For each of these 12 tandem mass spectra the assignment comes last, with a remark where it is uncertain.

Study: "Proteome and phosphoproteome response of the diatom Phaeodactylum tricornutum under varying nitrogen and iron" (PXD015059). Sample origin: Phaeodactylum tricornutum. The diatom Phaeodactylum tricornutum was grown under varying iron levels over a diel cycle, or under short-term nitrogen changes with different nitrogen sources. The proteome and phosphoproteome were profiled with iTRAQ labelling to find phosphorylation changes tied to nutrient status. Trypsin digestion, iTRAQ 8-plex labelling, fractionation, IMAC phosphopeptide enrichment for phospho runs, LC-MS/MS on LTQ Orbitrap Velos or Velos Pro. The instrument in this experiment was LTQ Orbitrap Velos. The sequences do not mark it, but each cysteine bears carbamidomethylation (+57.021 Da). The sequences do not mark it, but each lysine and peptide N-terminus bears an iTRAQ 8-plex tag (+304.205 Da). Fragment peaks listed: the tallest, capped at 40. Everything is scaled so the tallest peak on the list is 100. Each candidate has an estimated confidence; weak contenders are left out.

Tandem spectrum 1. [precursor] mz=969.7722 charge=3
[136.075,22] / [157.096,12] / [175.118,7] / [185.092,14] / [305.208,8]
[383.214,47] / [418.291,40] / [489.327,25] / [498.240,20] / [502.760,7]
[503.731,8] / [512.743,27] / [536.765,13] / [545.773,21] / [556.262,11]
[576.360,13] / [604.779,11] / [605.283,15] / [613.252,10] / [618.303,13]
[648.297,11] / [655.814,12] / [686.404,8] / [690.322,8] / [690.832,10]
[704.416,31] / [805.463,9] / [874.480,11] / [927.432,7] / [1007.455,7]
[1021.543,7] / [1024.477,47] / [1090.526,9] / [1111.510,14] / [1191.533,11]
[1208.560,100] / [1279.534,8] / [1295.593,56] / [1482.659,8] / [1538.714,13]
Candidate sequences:
1) IASQTS(ph)M(ox)SYGSVSPSPSNLDDHAR - 60%
2) IASQTSM(ox)S(ph)YGSVSPSPSNLDDHAR - 30%
Localization is not certain.
Marked peaks (top candidate): 175.118 -> y1+ | 383.214 -> y3+ | 498.240 -> y4+ | 613.252 -> y5+ | 927.432 -> y8+ | 1024.477 -> y9+ | 512.743 -> y9++ | 1111.510 -> y10+ | 556.262 -> y10++ | 1208.560 -> y11+ | 604.779 -> y11++ | 1295.593 -> y12+ | 648.297 -> y12++ | 1538.714 -> y15+ | 418.291 -> b1+ | 489.327 -> b2+ | 576.360 -> b3+ | 704.416 -> b4+ | 805.463 -> b5+ | 1007.455 -> y9-NH3+ | 503.731 -> y9-H2O++ | 1191.533 -> y11-NH3+ | 686.404 -> b4-H2O+ | 874.480 -> b6-H3PO4+ | 1021.543 -> b7-H3PO4+ | 157.096 -> internal SP-CO | 185.092 -> internal SP | 136.075 -> immonium Y | 305.208 -> tag ion | 605.283 -> y11++ isotope

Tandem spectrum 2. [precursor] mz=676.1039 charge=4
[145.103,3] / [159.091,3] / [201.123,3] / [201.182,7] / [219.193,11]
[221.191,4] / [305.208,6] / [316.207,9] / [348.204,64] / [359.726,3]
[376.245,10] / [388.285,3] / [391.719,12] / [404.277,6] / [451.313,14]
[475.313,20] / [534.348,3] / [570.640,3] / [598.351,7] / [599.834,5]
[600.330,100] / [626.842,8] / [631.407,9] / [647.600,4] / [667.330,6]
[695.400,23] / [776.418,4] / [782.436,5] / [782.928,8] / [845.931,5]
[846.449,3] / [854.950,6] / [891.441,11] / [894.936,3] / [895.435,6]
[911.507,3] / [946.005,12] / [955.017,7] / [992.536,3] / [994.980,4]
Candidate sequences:
1) AVWDDTAS(ph)KGSLSPM(ox)K - 50%
2) AVWDDT(ph)ASKGSLSPM(ox)K - 35%
3) AVWDDTASKGS(ph)LSPM(ox)K - 15%
Localization is not certain.
Marked peaks (top candidate): 451.313 -> y1+ | 598.351 -> y2+ | 695.400 -> y3+ | 348.204 -> y3++ | 782.436 -> y4+ | 391.719 -> y4++ | 570.640 -> y10+++ | 376.245 -> b1+ | 475.313 -> b2+ | 776.418 -> b4+ | 891.441 -> b5+ | 534.348 -> y2-CH4SO+ | 631.407 -> y3-CH4SO+ | 316.207 -> y3-CH4SO++ | 359.726 -> y4-CH4SO++ | 846.449 -> y10-H2O++ | 782.928 -> b9-H3PO4++ | 854.950 -> b11-H3PO4++ | 894.936 -> b11-H2O++ | 895.435 -> b11-NH3++ | 911.507 -> b12-H3PO4++ | 955.017 -> b13-H3PO4++ | 994.980 -> b13-H2O++ | 201.123 -> internal SL | 159.091 -> immonium W | 305.208 -> tag ion

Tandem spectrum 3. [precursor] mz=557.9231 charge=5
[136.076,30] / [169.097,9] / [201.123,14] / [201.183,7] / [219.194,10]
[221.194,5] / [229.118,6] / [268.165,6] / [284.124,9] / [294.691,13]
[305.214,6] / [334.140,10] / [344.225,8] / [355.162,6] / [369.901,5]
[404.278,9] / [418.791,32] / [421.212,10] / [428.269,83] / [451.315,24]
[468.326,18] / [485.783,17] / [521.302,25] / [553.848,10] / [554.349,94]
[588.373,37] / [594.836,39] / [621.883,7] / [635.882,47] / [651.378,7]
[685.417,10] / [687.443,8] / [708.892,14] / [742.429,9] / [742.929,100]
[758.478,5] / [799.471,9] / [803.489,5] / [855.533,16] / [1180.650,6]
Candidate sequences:
1) VKVGDYVDIFADPAVHK - 99%
Error: -5.4 ppm
Intensity explained: 91%
Marked peaks: 451.315 -> y1+ | 588.373 -> y2+ | 294.691 -> y2++ | 687.443 -> y3+ | 344.225 -> y3++ | 758.478 -> y4+ | 855.533 -> y5+ | 428.269 -> y5++ | 485.783 -> y6++ | 521.302 -> y7++ | 594.836 -> y8++ | 651.378 -> y9++ | 708.892 -> y10++ | 404.278 -> b1+ | 418.791 -> b2++ | 468.326 -> b3++ | 554.349 -> b5++ | 635.882 -> b6++ | 685.417 -> b7++ | 742.929 -> b8++ | 799.471 -> b9++ | 169.097 -> internal PA | 201.123 -> internal DI-CO | 229.118 -> internal DI | 268.165 -> internal PAV | 284.124 -> internal ADP | 334.140 -> internal FAD | 355.162 -> internal ADPA | 136.076 -> immonium Y | 305.214 -> tag ion

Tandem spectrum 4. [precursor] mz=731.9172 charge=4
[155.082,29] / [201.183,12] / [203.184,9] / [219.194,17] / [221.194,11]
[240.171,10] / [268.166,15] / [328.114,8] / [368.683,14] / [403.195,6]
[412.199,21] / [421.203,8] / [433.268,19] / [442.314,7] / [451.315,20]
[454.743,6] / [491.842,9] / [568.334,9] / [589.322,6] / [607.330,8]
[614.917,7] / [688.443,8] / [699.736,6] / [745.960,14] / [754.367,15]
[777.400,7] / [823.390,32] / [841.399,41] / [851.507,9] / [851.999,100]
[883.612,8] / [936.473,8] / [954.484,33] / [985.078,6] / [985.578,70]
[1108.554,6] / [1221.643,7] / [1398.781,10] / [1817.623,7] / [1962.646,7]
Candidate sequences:
1) QSSM(ox)SIPGIPDDFFVVKK picked at isotope +1 - 99%
Intensity explained: 76%
Marked peaks: 451.315 -> y1+ | 883.612 -> y2+ | 442.314 -> y2++ | 491.842 -> y3++ | 614.917 -> y5++ | 688.443 -> y6++ | 745.960 -> y7++ | 851.999 -> y9++ | 568.334 -> y9+++ | 985.578 -> y12++ | 433.268 -> b1+ | 607.330 -> b3+ | 754.367 -> b4+ | 841.399 -> b5+ | 954.484 -> b6+ | 1108.554 -> b8+ | 1221.643 -> b9+ | 589.322 -> b3-H2O+ | 777.400 -> b5-CH4SO+ | 823.390 -> b5-H2O+ | 936.473 -> b6-H2O+ | 155.082 -> internal PG | 268.166 -> internal IPG | 328.114 -> internal PDD

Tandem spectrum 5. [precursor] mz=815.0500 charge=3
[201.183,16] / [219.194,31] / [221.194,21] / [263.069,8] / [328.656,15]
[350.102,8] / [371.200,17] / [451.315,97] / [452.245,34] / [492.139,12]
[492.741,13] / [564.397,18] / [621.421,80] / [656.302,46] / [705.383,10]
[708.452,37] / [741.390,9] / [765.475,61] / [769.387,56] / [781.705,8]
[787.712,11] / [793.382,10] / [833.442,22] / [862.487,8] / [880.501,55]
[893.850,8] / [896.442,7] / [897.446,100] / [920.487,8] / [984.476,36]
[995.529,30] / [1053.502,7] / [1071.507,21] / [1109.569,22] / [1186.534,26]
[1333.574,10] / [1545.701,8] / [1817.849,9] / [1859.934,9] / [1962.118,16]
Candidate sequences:
1) M(ox)GM(ox)IQSSDM(ox)NDDGSGIK picked at isotope +1 - 98%
Intensity explained: 82%
Marked peaks: 451.315 -> y1+ | 564.397 -> y2+ | 621.421 -> y3+ | 708.452 -> y4+ | 765.475 -> y5+ | 880.501 -> y6+ | 995.529 -> y7+ | 1109.569 -> y8+ | 1545.701 -> y12+ | 452.245 -> b1+ | 656.302 -> b3+ | 769.387 -> b4+ | 897.446 -> b5+ | 984.476 -> b6+ | 1071.507 -> b7+ | 1186.534 -> b8+ | 1333.574 -> b9+ | 862.487 -> y6-H2O+ | 705.383 -> b4-CH4SO+ | 833.442 -> b5-CH4SO+ | 920.487 -> b6-CH4SO+ | 1053.502 -> b7-H2O+ | 741.390 -> a4+ | 793.382 -> p-CH4SO+++ | 263.069 -> internal DM(ox) | 350.102 -> internal SDM(ox) | 492.139 -> internal DM(ox)ND

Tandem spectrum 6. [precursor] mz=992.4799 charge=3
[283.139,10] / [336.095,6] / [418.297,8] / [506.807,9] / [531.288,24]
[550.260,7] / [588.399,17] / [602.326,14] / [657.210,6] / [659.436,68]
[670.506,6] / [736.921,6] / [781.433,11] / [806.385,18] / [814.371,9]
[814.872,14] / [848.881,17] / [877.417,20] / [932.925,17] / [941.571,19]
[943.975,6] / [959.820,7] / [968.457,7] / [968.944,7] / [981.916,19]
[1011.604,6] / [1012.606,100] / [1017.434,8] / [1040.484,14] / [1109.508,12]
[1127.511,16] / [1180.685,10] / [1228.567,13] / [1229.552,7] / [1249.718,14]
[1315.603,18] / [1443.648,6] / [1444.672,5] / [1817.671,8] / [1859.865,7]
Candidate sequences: no confident match

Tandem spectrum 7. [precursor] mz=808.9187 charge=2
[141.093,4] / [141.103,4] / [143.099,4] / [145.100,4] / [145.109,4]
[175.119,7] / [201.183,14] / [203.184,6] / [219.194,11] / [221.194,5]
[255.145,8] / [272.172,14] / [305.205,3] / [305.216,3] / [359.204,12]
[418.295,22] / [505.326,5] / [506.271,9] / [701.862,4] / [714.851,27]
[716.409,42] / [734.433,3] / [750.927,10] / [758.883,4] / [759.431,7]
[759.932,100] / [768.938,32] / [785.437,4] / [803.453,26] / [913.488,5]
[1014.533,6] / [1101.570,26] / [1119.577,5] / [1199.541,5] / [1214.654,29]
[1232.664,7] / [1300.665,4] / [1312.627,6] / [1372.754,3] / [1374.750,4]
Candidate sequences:
1) LSTQS(ph)PIFSPR - 99%
Error: -3.0 ppm
Intensity explained: 60%
Marked peaks: 175.119 -> y1+ | 272.172 -> y2+ | 359.204 -> y3+ | 506.271 -> y4+ | 716.409 -> y6+ | 1199.541 -> y10+ | 418.295 -> b1+ | 505.326 -> b2+ | 734.433 -> b4+ | 255.145 -> y2-NH3+ | 785.437 -> y7-H3PO4+ | 913.488 -> y8-H3PO4+ | 1014.533 -> y9-H3PO4+ | 1101.570 -> y10-H3PO4+ | 803.453 -> b5-H3PO4+ | 759.932 -> p-H3PO4++ | 305.216 -> tag ion

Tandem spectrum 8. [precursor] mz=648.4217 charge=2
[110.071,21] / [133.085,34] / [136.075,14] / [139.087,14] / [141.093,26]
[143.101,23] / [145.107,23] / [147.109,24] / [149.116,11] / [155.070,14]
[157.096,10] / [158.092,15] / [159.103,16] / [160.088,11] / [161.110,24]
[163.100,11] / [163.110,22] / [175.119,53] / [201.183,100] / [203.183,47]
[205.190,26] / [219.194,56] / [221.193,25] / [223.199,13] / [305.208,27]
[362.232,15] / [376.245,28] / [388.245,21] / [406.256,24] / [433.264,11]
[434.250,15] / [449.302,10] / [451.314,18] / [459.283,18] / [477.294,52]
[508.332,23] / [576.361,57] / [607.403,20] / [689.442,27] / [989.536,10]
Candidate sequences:
1) TAVIVGK - 90%
Error: -11.2 ppm
Intensity explained: 27%
Marked peaks: 451.314 -> y1+ | 508.332 -> y2+ | 607.403 -> y3+ | 406.256 -> b1+ | 477.294 -> b2+ | 576.361 -> b3+ | 689.442 -> b4+ | 459.283 -> b2-H2O+ | 449.302 -> a2+ | 305.208 -> tag ion

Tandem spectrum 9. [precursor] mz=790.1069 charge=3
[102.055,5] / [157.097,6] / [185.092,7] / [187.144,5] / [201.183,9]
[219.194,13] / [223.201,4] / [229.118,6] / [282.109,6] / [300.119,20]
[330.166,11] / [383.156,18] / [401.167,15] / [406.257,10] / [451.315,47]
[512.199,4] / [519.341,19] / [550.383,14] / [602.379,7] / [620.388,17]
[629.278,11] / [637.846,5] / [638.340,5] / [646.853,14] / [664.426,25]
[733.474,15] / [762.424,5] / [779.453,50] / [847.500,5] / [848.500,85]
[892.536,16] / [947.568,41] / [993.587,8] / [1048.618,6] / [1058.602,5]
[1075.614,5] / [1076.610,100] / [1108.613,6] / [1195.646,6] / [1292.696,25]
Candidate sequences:
1) FCKTDDTIDAAAK - 99%
Error: +4.9 ppm
Intensity explained: 25%
Marked peaks: 451.315 -> y1+ | 664.426 -> y4+ | 779.453 -> y5+ | 892.536 -> y6+ | 993.587 -> y7+ | 1108.613 -> y8+ | 762.424 -> y5-NH3+ | 330.166 -> internal DTI

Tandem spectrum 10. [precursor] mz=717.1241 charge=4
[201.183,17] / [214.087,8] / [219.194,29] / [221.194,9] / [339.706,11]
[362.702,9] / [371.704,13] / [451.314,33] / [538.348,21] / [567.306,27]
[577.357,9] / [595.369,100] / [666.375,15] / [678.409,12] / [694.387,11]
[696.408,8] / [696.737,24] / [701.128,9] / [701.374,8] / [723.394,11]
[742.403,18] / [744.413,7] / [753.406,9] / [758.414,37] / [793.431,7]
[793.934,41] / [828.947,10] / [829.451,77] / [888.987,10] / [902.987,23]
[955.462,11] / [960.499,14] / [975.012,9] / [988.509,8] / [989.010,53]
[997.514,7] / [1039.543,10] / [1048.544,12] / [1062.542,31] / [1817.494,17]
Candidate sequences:
1) FDVSSDKGAAAFN(deam)GFM(ox)GSK - 90%
Error: -3.8 ppm
Intensity explained: 75%
Marked peaks: 451.314 -> y1+ | 538.348 -> y2+ | 595.369 -> y3+ | 742.403 -> y4+ | 371.704 -> y4++ | 567.306 -> b2+ | 666.375 -> b3+ | 753.406 -> b4+ | 955.462 -> b6+ | 694.387 -> b7++ | 758.414 -> b9++ | 793.934 -> b10++ | 829.451 -> b11++ | 902.987 -> b12++ | 960.499 -> b13++ | 989.010 -> b14++ | 1062.542 -> b15++ | 577.357 -> y3-H2O+ | 678.409 -> y4-CH4SO+ | 339.706 -> y4-CH4SO++ | 362.702 -> y4-H2O++ | 997.514 -> y7-CH4SO+ | 701.128 -> p-CH4SO++++ | 701.374 -> p-CH4SO++++ isotope

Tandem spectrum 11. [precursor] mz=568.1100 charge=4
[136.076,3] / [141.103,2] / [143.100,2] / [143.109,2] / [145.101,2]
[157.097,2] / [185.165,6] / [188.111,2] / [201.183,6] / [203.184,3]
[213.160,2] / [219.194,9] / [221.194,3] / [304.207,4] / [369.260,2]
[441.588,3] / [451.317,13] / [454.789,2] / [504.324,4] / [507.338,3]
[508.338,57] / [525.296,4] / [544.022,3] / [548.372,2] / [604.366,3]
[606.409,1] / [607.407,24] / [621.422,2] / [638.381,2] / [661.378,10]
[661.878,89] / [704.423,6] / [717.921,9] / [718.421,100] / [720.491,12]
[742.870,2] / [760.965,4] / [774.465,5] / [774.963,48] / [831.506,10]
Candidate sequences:
1) KNGVEADLILVGK picked at isotope +1 - 99%
Intensity explained: 81%
Source protein: ATP synthase gamma chain, chloroplastic (ATPC, Q41075)
Organism: Phaeodactylum tricornutum
Marked peaks: 451.317 -> y1+ | 508.338 -> y2+ | 607.407 -> y3+ | 304.207 -> y3++ | 720.491 -> y4+ | 369.260 -> b1++ | 454.789 -> b3++ | 504.324 -> b4++ | 604.366 -> b6++ | 661.878 -> b7++ | 718.421 -> b8++ | 774.963 -> b9++ | 831.506 -> b10++ | 157.097 -> internal GV | 185.165 -> internal LV-CO | 213.160 -> internal LV

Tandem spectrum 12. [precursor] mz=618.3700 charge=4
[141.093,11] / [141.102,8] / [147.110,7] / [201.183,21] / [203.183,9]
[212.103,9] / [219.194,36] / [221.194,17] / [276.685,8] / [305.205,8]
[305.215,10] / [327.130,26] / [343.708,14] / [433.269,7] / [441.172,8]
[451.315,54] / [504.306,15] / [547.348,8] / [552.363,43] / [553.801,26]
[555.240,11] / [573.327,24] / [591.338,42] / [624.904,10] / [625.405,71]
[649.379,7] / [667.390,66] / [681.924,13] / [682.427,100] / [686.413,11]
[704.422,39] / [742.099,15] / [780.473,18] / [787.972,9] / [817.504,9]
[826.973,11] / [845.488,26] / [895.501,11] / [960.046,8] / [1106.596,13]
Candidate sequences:
1) AGASILKNPNDLDTK picked at isotope +1 - 99%
Intensity explained: 79%
Marked peaks: 451.315 -> y1+ | 552.363 -> y2+ | 276.685 -> y2++ | 667.390 -> y3+ | 780.473 -> y4+ | 895.501 -> y5+ | 1106.596 -> y7+ | 553.801 -> y7++ | 826.973 -> y9++ | 433.269 -> b2+ | 504.306 -> b3+ | 591.338 -> b4+ | 704.422 -> b5+ | 817.504 -> b6+ | 625.405 -> b7++ | 682.427 -> b8++ | 787.972 -> b10++ | 845.488 -> b11++ | 649.379 -> y3-H2O+ | 573.327 -> b4-H2O+ | 686.413 -> b5-H2O+ | 212.103 -> internal NP | 327.130 -> internal PND | 441.172 -> internal NPND | 547.348 -> internal KN | 555.240 -> internal PNDLD | 305.215 -> tag ion